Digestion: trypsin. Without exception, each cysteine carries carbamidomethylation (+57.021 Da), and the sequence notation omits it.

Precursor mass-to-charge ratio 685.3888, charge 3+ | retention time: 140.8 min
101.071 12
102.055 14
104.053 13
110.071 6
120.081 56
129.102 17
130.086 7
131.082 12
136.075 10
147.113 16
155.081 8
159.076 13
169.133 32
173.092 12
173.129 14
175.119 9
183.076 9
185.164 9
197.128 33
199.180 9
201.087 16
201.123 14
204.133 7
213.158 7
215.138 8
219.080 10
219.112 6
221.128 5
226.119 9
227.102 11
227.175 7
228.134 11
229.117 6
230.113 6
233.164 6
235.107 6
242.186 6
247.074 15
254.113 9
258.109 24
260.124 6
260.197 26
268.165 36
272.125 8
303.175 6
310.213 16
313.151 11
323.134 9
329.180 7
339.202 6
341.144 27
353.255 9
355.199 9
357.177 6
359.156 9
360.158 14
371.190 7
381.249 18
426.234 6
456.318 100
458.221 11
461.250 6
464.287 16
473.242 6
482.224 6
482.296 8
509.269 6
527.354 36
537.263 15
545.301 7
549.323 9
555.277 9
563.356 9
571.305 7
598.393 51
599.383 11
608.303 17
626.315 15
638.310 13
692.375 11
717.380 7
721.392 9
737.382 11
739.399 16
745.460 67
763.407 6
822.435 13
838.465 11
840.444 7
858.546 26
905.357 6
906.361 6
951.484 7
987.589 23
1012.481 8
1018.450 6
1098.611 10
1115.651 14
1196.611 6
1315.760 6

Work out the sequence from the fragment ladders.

Precursor m/z 685.3888, charge 3+, neutral mass 2053.145 Da.

Reading the y ions from the C-terminus, with water plus a proton (19.018) as the start:
y1 147.113: +128.095 = K
y2 260.197: +113.084 = L/I
y4 456.318: +196.121 = possibly P + V
y5 527.354: +71.036 = A
y6 598.393: +71.039 = A
y7 745.460: +147.067 = F
y8 858.546: +113.086 = L/I
y9 987.589: +129.043 = E
y10 1115.651: +128.062 = Q
y12 1315.760: +200.109 = possibly L/I + S, or T + V
Going from the last y ion to the whole peptide (MH+): 738.39 = a stretch that the mass alone does not identify

b series, read from the N-terminus, beginning at a proton (1.007):
b2 201.087: +200.080 = possibly A + E
b3 272.125: +71.038 = A
b4 359.156: +87.031 = S
b6 555.277: +196.121 = possibly P + V
b7 626.315: +71.038 = A
b8 739.399: +113.084 = L/I
b9 840.444: +101.045 = T
b? 1196.611: +356.167 = a stretch that the mass alone does not identify

Between the cleavages of b 840.444 and y 1115.651, by the precursor mass: 99.06 = V

Result: [200.080 Da]AS[196.121 Da]ALTVQELFAA[196.121 Da]LK, incomplete where a mass is shown. Leu and Ile weigh the same, so both are written L.

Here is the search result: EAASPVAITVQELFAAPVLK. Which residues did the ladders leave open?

EA accounts for the 200.080 gap (calc. 200.080).
PV accounts for the 196.121 gap (calc. 196.121).
PV accounts for the 196.121 gap (calc. 196.121).
The peptide's calculated mass is 2053.146 Da.

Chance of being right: 0.99
Marked peaks:
* 101.071 = imm Q
* 102.055 = a1
* 120.081 = imm F
* 129.102 = y1-H2O
* 130.086 = y1-NH3
* 131.082 = internal-AS-CO
* 147.113 = y1
* 159.076 = internal-AS
* 169.133 = internal-PV-CO
* 173.092 = a2
* 173.129 = internal-TV-CO
* 183.076 = b2-H2O
* 185.164 = internal-VL-CO
* 197.128 = internal-PV
* 201.087 = b2
* 201.123 = internal-TV
* 213.158 = internal-VL
* 215.138 = internal-IT
* 219.112 = internal-FA
* 228.134 = internal-VQ
* 230.113 = internal-AAS
* 242.186 = y2-H2O
* 254.113 = b3-H2O
* 258.109 = internal-QE
* 260.197 = y2
* 268.165 = internal-PVA
* 272.125 = b3
* 310.213 = internal-PVL
* 329.180 = internal-TVQ
* 339.202 = internal-AAPV
* 341.144 = b4-H2O
* 355.199 = internal-ASPV
* 357.177 = internal-VQE
* 359.156 = b4
* 371.190 = internal-QEL
* 381.249 = internal-PVAI
* 456.318 = y4
* 458.221 = internal-TVQE
* 482.296 = internal-PVAIT
* 527.354 = y5
* 537.263 = b6-H2O
* 549.323 = y10-H2O^2+
* 555.277 = b6
* 598.393 = y6
* 608.303 = b7-H2O
* 626.315 = b7
* 721.392 = b8-H2O
* 739.399 = b8
* 745.460 = y7
* 822.435 = b9-H2O
* 840.444 = b9
* 858.546 = y8
* 987.589 = y9
* 1098.611 = y10-NH3
* 1115.651 = y10
* 1196.611 = b12
* 1315.760 = y12